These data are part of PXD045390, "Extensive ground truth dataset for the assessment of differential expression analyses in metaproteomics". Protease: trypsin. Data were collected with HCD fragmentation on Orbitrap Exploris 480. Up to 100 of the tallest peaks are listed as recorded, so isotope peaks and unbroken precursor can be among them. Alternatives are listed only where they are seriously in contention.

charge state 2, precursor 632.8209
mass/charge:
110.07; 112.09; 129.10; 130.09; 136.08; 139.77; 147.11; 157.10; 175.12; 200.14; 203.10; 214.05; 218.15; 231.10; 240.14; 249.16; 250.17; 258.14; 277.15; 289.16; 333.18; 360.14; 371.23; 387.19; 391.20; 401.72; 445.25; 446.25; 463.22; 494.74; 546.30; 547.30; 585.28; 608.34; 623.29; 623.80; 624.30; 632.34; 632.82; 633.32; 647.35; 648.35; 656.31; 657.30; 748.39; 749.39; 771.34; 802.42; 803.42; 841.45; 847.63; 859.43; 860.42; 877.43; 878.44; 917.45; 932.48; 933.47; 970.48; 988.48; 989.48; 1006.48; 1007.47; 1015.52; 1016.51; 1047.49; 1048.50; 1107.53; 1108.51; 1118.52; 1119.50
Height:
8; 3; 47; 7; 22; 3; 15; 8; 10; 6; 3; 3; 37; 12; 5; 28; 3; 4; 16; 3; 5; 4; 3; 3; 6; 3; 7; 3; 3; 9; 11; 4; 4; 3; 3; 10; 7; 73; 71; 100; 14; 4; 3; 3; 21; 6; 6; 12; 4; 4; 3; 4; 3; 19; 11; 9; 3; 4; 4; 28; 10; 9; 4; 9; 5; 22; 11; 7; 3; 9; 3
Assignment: YLADH(cam)FKDAK - fairly high, 90%
PTMs: carbamidomethylation on H5; Elemental formula: C58H85N15O17; Calculated monoisotopic mass: 1263.6248 Da; Mass error: +1.9 ppm; Intensity explained: 61%; Bonds covered: 7 of 9; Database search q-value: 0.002; Observed mass: 1263.627 Da; Order not fixed by the main ion series: Y1-L2, F6-K7
Ions assigned: 110.07: imm. H | 129.10: y1-H2O+ | 130.09: y1-NH3+ | 136.08: imm. Y | 147.11: y1+ | 200.14: y2-H2O+ | 218.15: y2+ | 249.16: a2+ | 250.17: a2+ 13C | 277.15: b2+ | 333.18: y3+ | 401.72: y6++ | 463.22: b4+ | 494.74: y8++ | 585.28: internal DH(cam)FK | 608.34: y5+ | 623.80: precursor-H2O++ | 624.30: precursor-H2O++ 13C | 632.82: precursor++ | 633.32: precursor++ 13C | 657.30: b5+ | 802.42: y6+ | 803.42: y6+ 13C | 917.45: y7+ | 970.48: y8-H2O+ | 988.48: y8+ | 989.48: y8+ 13C | 1047.49: b8+ | 1118.52: b9+